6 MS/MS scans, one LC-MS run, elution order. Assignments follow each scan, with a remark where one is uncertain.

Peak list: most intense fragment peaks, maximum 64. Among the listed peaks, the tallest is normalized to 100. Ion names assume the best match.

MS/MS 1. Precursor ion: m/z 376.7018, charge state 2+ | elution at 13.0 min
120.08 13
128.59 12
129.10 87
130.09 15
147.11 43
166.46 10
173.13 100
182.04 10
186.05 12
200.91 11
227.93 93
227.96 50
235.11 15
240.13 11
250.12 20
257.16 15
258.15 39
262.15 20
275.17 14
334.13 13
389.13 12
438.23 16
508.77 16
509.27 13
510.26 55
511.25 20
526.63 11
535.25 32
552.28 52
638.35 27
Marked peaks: no assignments
Best candidate: unknown

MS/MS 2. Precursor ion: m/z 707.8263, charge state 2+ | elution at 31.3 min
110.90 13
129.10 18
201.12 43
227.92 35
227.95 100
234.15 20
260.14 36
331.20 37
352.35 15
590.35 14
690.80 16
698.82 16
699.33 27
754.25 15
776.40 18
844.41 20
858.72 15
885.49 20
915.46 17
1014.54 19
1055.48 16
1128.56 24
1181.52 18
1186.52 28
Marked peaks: no assignments
Best candidate: unidentified

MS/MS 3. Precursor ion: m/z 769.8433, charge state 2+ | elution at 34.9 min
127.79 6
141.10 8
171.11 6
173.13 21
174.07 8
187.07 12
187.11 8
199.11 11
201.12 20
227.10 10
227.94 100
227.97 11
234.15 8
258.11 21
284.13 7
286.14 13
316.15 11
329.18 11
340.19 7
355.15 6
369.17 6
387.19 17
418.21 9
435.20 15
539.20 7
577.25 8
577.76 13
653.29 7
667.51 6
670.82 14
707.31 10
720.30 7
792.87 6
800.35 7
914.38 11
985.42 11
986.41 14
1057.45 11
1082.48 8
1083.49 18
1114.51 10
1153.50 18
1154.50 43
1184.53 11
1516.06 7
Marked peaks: no assignments
Best candidate: unknown

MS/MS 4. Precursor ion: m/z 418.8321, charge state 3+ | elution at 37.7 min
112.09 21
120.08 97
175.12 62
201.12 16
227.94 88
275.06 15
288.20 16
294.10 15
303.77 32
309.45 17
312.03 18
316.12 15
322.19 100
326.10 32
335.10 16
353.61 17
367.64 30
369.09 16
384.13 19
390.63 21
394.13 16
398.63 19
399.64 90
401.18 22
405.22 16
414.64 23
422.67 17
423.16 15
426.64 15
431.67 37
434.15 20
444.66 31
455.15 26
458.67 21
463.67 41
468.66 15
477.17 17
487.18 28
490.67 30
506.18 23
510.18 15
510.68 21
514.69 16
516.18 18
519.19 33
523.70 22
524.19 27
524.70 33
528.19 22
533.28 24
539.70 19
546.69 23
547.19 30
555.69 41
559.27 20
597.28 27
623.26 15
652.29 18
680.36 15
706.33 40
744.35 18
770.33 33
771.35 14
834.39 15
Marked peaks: no assignments
Best candidate: not identified

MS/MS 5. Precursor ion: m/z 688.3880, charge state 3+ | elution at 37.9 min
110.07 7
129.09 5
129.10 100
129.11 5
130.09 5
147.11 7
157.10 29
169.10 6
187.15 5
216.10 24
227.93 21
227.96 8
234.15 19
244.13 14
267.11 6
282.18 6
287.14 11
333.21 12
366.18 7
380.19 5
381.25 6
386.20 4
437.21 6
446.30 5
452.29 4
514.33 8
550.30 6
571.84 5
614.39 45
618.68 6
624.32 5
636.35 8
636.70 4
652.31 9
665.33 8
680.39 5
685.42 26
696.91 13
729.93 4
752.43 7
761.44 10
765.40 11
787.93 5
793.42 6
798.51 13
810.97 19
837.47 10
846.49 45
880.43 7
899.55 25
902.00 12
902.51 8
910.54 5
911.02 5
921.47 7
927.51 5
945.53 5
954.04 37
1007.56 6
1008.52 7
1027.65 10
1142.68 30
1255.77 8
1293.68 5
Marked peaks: no assignments
Best candidate: not identified

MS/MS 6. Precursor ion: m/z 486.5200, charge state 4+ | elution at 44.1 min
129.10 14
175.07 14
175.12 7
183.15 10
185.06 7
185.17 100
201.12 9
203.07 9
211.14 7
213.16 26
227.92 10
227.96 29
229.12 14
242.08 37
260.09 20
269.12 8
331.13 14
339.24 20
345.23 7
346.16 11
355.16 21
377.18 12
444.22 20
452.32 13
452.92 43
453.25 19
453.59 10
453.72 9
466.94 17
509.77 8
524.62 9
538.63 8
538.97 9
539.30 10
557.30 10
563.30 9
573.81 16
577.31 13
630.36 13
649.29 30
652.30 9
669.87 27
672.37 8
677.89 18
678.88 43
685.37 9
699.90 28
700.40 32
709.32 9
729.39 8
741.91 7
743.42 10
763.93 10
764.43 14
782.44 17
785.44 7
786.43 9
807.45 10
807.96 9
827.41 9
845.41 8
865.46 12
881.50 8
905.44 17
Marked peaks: no assignments
Best candidate: unknown

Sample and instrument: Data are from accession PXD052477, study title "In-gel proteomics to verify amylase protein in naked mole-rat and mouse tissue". Organisms in this study: Mus musculus and Heterocephalus glaber. Experimental condition: extract: in-gel tryptic digest. Digestion: trypsin. Measured on Orbitrap Exploris 480 (HCD).